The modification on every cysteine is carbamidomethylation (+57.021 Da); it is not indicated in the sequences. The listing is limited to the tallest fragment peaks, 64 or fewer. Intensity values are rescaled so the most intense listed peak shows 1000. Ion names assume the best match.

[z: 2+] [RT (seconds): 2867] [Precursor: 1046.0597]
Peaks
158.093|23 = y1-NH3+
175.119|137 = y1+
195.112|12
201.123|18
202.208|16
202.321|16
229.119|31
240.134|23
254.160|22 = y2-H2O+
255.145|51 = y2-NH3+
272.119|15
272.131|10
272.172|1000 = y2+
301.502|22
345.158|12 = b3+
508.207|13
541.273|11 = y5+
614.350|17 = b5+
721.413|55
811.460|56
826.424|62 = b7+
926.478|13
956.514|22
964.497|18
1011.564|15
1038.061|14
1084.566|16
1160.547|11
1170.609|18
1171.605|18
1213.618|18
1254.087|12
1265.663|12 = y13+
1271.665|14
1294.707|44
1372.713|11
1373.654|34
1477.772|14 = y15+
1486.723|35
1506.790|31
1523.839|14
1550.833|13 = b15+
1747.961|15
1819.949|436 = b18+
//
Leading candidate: ACLIRPDAALTSPLAPGDPR (confidence 90%)
Modified residues: only the fixed ones
Chemical formula: C90H151N27O28S
Monoisotopic mass: 2090.0943 Da
Explained intensity: 73%
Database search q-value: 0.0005

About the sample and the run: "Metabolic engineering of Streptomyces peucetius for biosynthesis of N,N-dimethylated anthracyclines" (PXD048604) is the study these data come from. The analysed material came from Streptomyces peucetius subsp. caesius. The digest was prepared with trypsin. Instrument = Q Exactive HF; fragmentation = HCD.